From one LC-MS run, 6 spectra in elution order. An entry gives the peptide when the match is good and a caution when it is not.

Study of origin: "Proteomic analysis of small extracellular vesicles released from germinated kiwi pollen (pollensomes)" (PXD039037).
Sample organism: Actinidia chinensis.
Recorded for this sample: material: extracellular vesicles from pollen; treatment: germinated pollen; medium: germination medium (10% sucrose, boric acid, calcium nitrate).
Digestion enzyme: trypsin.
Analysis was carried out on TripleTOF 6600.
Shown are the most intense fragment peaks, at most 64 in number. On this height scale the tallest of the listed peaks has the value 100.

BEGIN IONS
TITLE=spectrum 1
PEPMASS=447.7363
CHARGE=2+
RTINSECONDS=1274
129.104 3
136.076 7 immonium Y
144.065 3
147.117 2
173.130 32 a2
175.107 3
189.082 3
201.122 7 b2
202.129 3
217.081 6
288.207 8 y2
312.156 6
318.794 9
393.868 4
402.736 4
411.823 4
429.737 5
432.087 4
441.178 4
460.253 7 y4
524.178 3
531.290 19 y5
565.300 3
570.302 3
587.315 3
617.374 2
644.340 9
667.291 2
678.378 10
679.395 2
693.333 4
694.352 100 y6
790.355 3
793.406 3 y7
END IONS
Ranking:
  TVYAGDLR, secure

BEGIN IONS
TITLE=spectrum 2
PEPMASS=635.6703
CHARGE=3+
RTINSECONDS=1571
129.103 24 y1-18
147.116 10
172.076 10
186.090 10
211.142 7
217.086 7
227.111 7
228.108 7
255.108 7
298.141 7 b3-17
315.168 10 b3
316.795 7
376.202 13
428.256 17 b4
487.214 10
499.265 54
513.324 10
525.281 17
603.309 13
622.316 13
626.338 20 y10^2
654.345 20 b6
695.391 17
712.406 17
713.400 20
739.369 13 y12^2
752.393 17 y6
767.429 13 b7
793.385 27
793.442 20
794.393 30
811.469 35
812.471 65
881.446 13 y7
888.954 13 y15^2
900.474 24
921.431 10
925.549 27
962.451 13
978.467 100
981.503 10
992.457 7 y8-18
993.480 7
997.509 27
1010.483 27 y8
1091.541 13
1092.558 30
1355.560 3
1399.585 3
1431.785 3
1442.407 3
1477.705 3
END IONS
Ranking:
  KGEIPELKEELNSQYK, secure
Probable second peptide in the scan: KGPAVASTVIGQGNTTSWK [z=3] - y5 622.316, y7 793.385, b9 811.469, y9 978.467

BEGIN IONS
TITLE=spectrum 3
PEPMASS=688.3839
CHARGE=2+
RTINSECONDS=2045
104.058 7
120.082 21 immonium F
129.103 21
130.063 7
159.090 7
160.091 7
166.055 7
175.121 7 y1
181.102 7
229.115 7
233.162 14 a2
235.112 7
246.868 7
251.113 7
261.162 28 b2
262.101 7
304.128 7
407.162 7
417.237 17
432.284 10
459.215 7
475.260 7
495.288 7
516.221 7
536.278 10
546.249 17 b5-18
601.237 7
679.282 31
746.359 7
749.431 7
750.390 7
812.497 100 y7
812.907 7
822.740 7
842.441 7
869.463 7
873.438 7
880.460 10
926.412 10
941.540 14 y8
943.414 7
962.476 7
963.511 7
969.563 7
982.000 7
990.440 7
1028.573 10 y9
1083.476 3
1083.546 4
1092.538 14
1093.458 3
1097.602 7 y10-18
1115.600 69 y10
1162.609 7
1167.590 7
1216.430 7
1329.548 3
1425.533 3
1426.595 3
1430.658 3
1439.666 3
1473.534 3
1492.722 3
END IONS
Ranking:
  LFSSEPSVLQLR, outside chance
  LFSSEPSVIQLR, outside chance
  IFSSEPSVLQLR, outside chance
I/L variants: identical fragment masses.

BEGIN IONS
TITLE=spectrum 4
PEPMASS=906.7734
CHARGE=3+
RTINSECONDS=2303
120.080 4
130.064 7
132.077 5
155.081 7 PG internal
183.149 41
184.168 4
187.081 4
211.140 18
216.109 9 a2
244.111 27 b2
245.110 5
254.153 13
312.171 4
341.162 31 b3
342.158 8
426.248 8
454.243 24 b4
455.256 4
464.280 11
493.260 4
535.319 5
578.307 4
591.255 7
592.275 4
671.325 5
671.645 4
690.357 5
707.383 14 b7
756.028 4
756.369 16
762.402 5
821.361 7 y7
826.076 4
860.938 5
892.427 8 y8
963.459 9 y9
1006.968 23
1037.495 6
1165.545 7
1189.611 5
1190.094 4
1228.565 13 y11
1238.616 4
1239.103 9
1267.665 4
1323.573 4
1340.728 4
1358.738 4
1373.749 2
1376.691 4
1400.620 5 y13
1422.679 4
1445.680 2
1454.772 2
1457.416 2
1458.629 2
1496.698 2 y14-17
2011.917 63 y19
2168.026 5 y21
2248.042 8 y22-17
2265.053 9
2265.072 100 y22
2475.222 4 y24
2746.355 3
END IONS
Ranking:
  GWPIPGVPIAGC[+57.0215]LGDQHAAMVGQAC[+57.0215]R, probable

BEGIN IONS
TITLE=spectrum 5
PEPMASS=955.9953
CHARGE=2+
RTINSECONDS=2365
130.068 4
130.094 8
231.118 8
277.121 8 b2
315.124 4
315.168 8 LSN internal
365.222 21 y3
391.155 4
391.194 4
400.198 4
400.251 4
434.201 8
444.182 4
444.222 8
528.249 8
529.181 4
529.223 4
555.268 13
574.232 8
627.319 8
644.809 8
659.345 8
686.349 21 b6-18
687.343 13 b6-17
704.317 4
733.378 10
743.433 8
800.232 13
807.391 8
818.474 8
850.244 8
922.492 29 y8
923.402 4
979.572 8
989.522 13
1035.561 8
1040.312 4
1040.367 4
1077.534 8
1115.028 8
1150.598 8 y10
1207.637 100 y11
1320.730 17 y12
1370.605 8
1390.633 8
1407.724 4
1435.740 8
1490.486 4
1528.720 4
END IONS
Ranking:
  EFLSNLGDISQTQIFAK, probable

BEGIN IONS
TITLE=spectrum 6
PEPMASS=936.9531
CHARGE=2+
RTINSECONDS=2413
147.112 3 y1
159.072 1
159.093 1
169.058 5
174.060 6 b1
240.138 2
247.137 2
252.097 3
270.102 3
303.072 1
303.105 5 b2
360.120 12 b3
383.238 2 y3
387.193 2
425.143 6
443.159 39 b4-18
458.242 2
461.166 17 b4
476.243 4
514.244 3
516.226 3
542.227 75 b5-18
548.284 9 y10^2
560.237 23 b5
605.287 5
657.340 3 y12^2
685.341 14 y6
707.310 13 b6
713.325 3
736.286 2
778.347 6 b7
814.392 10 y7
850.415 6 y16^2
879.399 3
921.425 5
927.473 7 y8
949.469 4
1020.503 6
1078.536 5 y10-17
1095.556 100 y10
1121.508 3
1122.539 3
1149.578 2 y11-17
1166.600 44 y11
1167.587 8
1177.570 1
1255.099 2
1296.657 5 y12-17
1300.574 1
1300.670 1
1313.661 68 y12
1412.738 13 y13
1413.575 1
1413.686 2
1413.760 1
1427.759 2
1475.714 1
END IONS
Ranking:
  [+42.0106]-MEGTVFAPALEGMNHVK, secure